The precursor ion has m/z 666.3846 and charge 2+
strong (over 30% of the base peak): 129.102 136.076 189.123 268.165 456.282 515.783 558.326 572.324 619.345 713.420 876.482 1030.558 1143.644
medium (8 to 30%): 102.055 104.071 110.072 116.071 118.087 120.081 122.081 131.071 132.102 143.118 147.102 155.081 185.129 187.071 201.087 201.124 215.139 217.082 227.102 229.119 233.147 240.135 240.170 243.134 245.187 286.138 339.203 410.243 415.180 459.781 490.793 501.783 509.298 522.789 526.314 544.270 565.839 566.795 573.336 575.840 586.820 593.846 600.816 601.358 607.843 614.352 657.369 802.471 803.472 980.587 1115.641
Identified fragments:
E immonium 102.06
y1 118.09
Y immonium 136.08
int. PG 155.08
int. IA 185.13
y2 189.12
int. DI-CO 201.12
int. DI 229.12
b2-H2O 240.14
int. PGI 268.17
int. PGIA 339.20
y5 456.28
b9++ 515.78
b10++ 572.32
b11++ 607.84
b5 614.35
y6 619.35
b6 713.42
b7 876.48
b9 1030.56
a10 1115.64
b10 1143.64
Rank 1: KEKDIVYPGIAV (99%)
Elemental formula: C62H102N14O18 | Theoretical neutral mass: 1330.7497 Da | Error: +3.7 ppm | Explained intensity: 54% | Backbone bonds with an ion: 6 of 11 | Protein: Transmembrane protein 50A (TMEM50A, O95807) | Species: Homo sapiens | Residues the ladder does not order: K1-I5, P8-G9

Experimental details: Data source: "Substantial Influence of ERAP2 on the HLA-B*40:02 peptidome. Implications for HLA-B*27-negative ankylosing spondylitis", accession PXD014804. Species: Homo sapiens. The study asks how the aminopeptidase ERAP2 shapes the peptide repertoire presented by HLA-B*40:02, an MHC class I allele linked to ankylosing spondylitis. HLA-B*40:02-bound peptides from wild-type and CRISPR ERAP2-knockout C1R-B*40:02 transfectant cells were compared by label-free quantitative LC-MS/MS, with three independent preparations per cell line. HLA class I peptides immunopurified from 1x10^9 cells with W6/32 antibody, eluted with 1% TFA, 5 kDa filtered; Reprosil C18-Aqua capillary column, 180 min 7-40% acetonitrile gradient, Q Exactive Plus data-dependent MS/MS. Sample details: strain: HMy2.C1R transfected with HLA-B*40:02; material: B lymphoblastoid cells; extract: HLA class I-bound peptides (W6/32 immunoaffinity, acid elution). Note that the peptides were measured with no protease digestion. Frag. method: HCD.